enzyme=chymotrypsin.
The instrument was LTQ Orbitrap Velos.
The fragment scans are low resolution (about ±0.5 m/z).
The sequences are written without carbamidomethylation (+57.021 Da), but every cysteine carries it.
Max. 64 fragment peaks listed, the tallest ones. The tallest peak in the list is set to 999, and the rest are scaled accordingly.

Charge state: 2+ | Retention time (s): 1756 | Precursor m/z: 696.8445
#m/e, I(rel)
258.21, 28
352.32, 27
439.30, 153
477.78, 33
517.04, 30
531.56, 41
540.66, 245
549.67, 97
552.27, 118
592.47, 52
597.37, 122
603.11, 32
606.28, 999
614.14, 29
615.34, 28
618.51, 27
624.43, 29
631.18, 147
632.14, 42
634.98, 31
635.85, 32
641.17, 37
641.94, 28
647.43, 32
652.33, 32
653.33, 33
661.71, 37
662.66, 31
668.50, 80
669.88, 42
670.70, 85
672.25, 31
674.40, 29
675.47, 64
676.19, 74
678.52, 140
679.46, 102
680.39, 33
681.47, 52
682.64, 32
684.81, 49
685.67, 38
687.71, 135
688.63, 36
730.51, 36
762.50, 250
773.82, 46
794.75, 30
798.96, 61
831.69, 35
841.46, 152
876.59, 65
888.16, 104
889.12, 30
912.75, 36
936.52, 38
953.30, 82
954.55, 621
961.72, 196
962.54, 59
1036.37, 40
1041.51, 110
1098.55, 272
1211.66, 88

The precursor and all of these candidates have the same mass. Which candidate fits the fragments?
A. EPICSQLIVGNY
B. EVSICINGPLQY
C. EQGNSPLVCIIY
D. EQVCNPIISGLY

Choice D (EQVCNPIISGLY).

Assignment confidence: 99%
Annotated peaks:
- 352.32: y3
- 439.30: y4
- 552.27: y5
- 762.50: y7
- 876.59: y8
- 258.21: b2
- 631.18: b5
- 841.46: b7
- 954.55: b8
- 1041.51: b9
- 1098.55: b10
- 1211.66: b11
- 647.43: y6-H2O
- 936.52: b8-H2O
- 687.71: prec-H2O^2
- 632.14: b5 M+1